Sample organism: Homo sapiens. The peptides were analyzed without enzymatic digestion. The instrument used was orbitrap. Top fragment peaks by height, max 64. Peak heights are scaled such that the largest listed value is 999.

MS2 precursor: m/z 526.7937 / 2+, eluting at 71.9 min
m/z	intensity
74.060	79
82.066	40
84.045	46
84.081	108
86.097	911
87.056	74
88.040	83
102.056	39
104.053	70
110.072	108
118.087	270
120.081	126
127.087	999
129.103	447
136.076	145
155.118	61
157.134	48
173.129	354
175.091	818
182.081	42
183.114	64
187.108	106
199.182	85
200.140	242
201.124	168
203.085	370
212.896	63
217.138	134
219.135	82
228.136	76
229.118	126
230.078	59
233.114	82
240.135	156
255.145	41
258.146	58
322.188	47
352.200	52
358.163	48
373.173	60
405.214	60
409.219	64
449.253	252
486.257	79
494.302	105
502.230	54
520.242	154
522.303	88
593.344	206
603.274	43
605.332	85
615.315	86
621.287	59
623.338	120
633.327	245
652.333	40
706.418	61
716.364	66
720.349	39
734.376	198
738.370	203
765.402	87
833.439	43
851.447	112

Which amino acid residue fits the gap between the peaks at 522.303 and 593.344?
The match is alanine (A): gap 71.041, residue mass 71.037.

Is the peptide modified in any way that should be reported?
No modifications to list.

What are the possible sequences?
SLAHLALNDV
Est. probability: 99%

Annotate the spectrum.
118.087  y1 +V
233.114  y2 +D
201.124  b2 +SL
409.219  b4 +AH
522.303  b5 +L
593.344  b6 +A
706.418  b7 +L
183.114  b2-H2O
173.129  a2
322.188  int(LAH)
86.097  immonium L/I
87.056  immonium N
88.040  immonium D
110.072  immonium H

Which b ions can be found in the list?
b2, b4, b5, b6 and b7.

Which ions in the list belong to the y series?
y1 and y2.

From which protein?
Protein scribble homolog (SCRIB, Q14160), residues 129 to 138.